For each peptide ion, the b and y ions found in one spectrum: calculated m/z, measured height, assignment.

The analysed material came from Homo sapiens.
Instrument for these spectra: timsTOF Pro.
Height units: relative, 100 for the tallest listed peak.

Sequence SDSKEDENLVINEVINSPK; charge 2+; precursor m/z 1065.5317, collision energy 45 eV
244.166 / 16 [y2]; 290.098 / 53 [b3]; 331.198 / 81 [y3];
445.241 / 94 [y4]; 547.236 / 31 [b5]; 558.325 / 68 [y5];
657.393 / 14 [y6]; 662.263 / 75 [b6]; 791.305 / 68 [b7];
900.479 / 31 [y8]; 905.348 / 79 [b8]; 1013.563 / 100 [y9];
1018.432 / 52 [b9]; 1112.631 / 14 [y10]; 1117.501 / 55 [b10]

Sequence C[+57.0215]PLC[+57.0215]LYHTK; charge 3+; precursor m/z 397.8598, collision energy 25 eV
248.160 / 29 [y2]; 371.175 / 100 [b3]; 385.219 / 53 [y3];
411.202 / 41 [y6 2+]; 516.271 / 68 [y8 2+]; 531.205 / 40 [b4];
548.283 / 70 [y4]; 644.289 / 48 [b5]; 661.367 / 20 [y5];
807.353 / 40 [b6]; 821.397 / 32 [y6]; 934.482 / 34 [y7]

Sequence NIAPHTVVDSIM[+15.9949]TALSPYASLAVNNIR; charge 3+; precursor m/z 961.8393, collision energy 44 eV
299.171 / 59 [b3]; 367.203 / 22 [b7 2+]; 402.246 / 39 [y3];
516.289 / 100 [y4]; 533.283 / 85 [b5]; 574.309 / 46 [b11 2+];
609.336 / 84 [y11 2+]; 615.357 / 60 [y5]; 634.331 / 27 [b6];
647.827 / 79 [b12 2+]; 652.852 / 57 [y12 2+]; 686.394 / 95 [y6];
698.350 / 67 [b13 2+]; 733.399 / 33 [b7]; 733.869 / 67 [b14 2+];
790.411 / 89 [b15 2+]; 799.478 / 42 [y7]; 832.468 / 88 [b8];
833.927 / 55 [b16 2+]; 886.510 / 58 [y8]; 947.495 / 15 [b9];
957.548 / 59 [y9]; 1034.526 / 12 [b10]; 1120.611 / 51 [y10];
1125.594 / 81 [y21 2+]; 1147.611 / 11 [b11]; 1217.664 / 78 [y11];
1304.696 / 23 [y12]; 1466.731 / 10 [b14]

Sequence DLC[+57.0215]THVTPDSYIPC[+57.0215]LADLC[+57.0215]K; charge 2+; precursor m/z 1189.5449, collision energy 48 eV
389.149 / 71 [b3]; 490.197 / 100 [b4]; 535.254 / 83 [y4];
606.292 / 41 [y5]; 627.255 / 33 [b5]; 726.324 / 80 [b6];
827.372 / 85 [b7]; 976.459 / 82 [y8]; 1039.451 / 64 [b9];
1126.483 / 56 [b10]; 1402.631 / 15 [b12]; 1551.718 / 38 [y13]

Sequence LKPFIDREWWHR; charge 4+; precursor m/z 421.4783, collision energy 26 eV
242.186 / 63 [b2]; 312.178 / 33 [y2]; 342.672 / 25 [y4 2+];
485.244 / 87 [y6 2+]; 498.257 / 77 [y3]; 542.757 / 100 [y7 2+];
599.299 / 89 [y8 2+]; 672.833 / 48 [y9 2+]; 684.336 / 17 [y4];
686.364 / 13 [b10 2+]; 721.360 / 88 [y10 2+]; 813.379 / 30 [y5]

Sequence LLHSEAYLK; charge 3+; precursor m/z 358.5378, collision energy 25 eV
260.197 / 86 [y2]; 312.174 / 74 [y5 2+]; 364.234 / 65 [b3];
423.260 / 94 [y3]; 424.219 / 78 [y7 2+]; 451.266 / 100 [b4];
480.761 / 82 [y8 2+]; 494.297 / 79 [y4]; 580.309 / 74 [b5];
623.340 / 18 [y5]; 651.346 / 69 [b6]; 710.372 / 62 [y6]